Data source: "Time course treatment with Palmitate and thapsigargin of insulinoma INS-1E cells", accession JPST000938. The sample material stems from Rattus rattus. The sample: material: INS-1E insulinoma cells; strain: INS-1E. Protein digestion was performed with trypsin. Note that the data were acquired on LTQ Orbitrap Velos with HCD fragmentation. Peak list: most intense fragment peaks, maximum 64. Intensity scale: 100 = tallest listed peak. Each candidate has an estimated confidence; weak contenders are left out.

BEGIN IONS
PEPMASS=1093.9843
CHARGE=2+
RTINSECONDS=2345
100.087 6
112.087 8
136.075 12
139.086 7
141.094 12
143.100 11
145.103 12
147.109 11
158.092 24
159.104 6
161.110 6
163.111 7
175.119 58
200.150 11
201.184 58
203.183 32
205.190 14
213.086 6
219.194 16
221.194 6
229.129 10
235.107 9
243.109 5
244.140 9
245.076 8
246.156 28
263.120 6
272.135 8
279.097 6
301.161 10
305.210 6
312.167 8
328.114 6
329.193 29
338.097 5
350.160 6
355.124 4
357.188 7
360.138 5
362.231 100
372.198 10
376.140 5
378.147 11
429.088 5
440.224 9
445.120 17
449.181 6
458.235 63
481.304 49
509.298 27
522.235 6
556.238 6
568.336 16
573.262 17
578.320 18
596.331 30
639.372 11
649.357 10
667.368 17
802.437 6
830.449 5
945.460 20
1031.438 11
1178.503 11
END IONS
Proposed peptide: (itraq8)-GFSAYDFSNQEDEM(ox)AR
Estimated confidence: 0.99
Formula: C86[13C]7H135N24[15N]O34S
Matched intensity: 63%
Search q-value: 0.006
From protein: Cathepsin O (Ctso, A0A8I6APT4)
Protein positions: 208-223
Residues whose order the peaks leave open: F7-D12, E13-M14
Annotated peaks:
  362.23 b1
  458.24 y4-CH4SO
  175.12 y1
  481.30 a2
  596.33 b3
  329.19 y3-CH4SO
  246.16 y2
  509.30 b2
  158.09 y1-NH3
  945.46 b6
  578.32 b3-H2O
  667.37 b4
  573.26 y5-CH4SO
  568.34 a3
  136.08 immonium Y
  639.37 a4
  1178.50 y10-CH4SO
  1031.44 y9-CH4SO
  229.13 y2-NH3
  649.36 b4-H2O
  235.11 internal FS
  245.08 internal ED
  112.09 immonium R-NH3
  305.21 whole tag
  802.44 a5
  279.10 internal YD
  522.24 y4
  243.11 internal NQ
  830.45 b5